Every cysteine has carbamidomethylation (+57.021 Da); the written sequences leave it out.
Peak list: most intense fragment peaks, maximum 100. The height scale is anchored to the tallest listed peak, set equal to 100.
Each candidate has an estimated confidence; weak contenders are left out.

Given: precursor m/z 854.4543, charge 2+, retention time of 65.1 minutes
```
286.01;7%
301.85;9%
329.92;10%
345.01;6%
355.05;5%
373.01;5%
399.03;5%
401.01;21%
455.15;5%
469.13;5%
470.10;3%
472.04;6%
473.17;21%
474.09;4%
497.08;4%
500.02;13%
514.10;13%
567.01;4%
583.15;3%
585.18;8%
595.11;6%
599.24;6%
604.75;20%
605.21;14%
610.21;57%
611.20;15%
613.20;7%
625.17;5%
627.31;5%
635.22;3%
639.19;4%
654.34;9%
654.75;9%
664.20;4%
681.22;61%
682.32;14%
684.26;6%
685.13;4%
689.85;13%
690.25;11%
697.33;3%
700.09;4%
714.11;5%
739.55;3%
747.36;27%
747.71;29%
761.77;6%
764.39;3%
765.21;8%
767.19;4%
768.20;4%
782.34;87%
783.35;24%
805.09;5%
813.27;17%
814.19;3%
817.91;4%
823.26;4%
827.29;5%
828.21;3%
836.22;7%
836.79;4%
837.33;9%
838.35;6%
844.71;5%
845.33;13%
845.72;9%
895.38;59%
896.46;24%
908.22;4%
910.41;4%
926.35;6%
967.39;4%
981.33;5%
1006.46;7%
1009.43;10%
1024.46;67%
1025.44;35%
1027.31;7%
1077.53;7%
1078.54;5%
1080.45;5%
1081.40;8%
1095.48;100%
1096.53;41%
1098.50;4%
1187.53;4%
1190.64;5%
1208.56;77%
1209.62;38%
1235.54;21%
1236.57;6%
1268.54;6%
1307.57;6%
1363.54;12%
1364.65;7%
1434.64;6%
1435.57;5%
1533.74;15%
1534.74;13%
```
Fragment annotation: 345.01 y3; 473.17 y4; 610.21 y5; 681.22 y6; 782.34 y7; 895.38 y8; 1024.46 y9; 1095.48 y10; 1208.56 y11; 604.75 y11(2+); 1307.57 y12; 654.34 y12(2+); 689.85 y13(2+); 747.36 y14(2+); 329.92 b3; 401.01 b4; 500.02 b5; 613.20 b6; 684.26 b7; 813.27 b8; 926.35 b9; 1098.50 b11; 1235.54 b12; 1363.54 b13; 1434.64 b14; 1533.74 b15; 455.15 y4-H2O; 664.20 y6-NH3; 764.39 y7-H2O; 765.21 y7-NH3; 1006.46 y9-H2O; 1077.53 y10-H2O; 1190.64 y11-H2O; 595.11 b6-H2O; 1009.43 b10-H2O; 1080.45 b11-H2O; 373.01 a4; 472.04 a5; 585.18 a6; 845.33 precursor-H2O(2+); 474.09 y4 iso1; 611.20 y5 iso1; 682.32 y6 iso1; 783.35 y7 iso1; 814.19 b8 iso1; 896.46 y8 iso1; 1025.44 y9 iso1; 1096.53 y10 iso1; 1209.62 y11 iso1; 1236.57 b12 iso1; 1364.65 b13 iso1; 1435.57 b14 iso1; 1534.74 b15 iso1
What it could be:
1. VDDAVLAELTAHQAVR: near certain
Calculated monoisotopic mass: 1706.8951 Da | Precursor mass error: -0.6 ppm | Explained intensity: 79% | Bonds covered: 14 of 15 | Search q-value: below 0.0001 | Neutral mass: 1706.894 Da

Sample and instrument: The sample was taken from Rhizobium cf. leguminosarum. The study examines how Rhizobium leguminosarum metabolises sulfoquinovose by comparing whole-cell proteomes of cultures grown with and without sulfoquinovose. Five biological replicates per growth condition were analysed by label-free quantification. Conditions of this sample: material: whole cell lysate; treatment: sulfoquinovose. Enzyme used for proteolysis: trypsin. The fragmentation method was CID, and the measurements were made on LTQ Orbitrap Elite. The fragment scans are low resolution (about ±0.5 m/z).